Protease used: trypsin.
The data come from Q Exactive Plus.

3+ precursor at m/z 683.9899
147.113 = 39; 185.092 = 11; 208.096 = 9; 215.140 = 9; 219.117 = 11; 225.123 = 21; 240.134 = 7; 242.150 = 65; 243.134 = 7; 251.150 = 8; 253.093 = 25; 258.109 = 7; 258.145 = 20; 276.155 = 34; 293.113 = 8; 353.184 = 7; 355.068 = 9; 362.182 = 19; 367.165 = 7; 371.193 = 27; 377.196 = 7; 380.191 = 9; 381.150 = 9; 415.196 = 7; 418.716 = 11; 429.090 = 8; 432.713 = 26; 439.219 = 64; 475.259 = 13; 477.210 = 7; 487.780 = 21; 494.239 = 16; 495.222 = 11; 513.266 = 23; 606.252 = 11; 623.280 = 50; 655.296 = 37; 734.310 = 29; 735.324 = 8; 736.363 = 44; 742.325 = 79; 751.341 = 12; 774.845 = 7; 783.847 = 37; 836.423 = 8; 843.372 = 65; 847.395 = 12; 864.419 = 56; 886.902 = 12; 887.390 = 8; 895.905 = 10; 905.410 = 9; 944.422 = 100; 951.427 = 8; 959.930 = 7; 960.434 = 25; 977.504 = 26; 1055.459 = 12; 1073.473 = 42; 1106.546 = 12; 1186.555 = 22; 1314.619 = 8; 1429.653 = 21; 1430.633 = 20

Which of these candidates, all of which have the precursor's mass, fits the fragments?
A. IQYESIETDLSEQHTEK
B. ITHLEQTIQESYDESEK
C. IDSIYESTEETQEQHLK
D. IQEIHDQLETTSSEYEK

IQEIHDQLETTSSEYEK, listed as D. b and y ions that find a matching peak: 5 for A, 3 for B, 2 for C and 18 for D.

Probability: 0.99
Peak annotations: {"y1": 147.113, "int EI-CO": 215.140, "b2-NH3": 225.123, "b2": 242.150, "int EI": 243.134, "int IH": 251.150, "int HD": 253.093, "int QE": 258.109, "y2-H2O": 258.145, "y2": 276.155, "int EY": 293.113, "b3-H2O": 353.184, "int EIH-H2O": 362.182, "b3": 371.193, "int EIH": 380.191, "int HDQ": 381.150, "b7++": 432.713, "y3": 439.219, "int IHDQ": 494.239, "int EIHD": 495.222, "y5": 655.296, "b6": 736.363, "y6": 742.325, "y13-H2O++": 774.845, "y13++": 783.847, "a7": 836.423, "y7": 843.372, "b7-NH3": 847.395, "b7": 864.419, "y15-H2O++": 895.905, "y8": 944.422, "y16-H2O++": 959.930, "y16-NH3++": 960.434, "b8": 977.504, "y9-H2O": 1055.459, "y9": 1073.473, "b9": 1106.546, "y10": 1186.555, "y11": 1314.619}